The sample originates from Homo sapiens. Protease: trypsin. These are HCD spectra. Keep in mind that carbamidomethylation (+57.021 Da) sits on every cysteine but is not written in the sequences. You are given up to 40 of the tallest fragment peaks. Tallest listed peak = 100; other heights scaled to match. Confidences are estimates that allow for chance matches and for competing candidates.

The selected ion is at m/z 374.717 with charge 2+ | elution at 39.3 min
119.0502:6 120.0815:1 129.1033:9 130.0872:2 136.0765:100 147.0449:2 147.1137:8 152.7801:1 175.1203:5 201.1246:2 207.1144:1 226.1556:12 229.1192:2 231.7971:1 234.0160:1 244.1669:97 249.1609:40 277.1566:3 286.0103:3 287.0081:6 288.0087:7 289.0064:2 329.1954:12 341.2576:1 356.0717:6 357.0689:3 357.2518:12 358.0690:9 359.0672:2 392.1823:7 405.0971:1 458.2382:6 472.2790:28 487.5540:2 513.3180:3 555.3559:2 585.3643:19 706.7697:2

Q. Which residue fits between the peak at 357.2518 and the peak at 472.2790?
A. Measured gap 115.0272 versus residue mass 115.0269: a match to aspartate (D).

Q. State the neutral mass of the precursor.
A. It comes to 747.419 Da, via (m/z − 1.00728) × 2.

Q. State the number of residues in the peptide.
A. 6 residues.

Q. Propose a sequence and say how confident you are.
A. YLDIPK, fairly confident

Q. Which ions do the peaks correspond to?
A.
ion	m/z
y1-H2O	129.10
y1-NH3	130.09
imm(Y)	136.08
y1	147.11
internal LD-CO	201.12
y2-H2O	226.16
internal LD	229.12
y2	244.17
a2	249.16
b2	277.16
y3	357.25
b3	392.18
y4	472.28
y5	585.36

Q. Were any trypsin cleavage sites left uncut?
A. There are none.

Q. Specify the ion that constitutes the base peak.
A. m/z 136.0765 = imm(Y); the immonium ion of tyrosine.

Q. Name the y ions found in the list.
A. y1, y2, y3, y4 and y5.

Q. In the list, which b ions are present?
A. b2 and b3.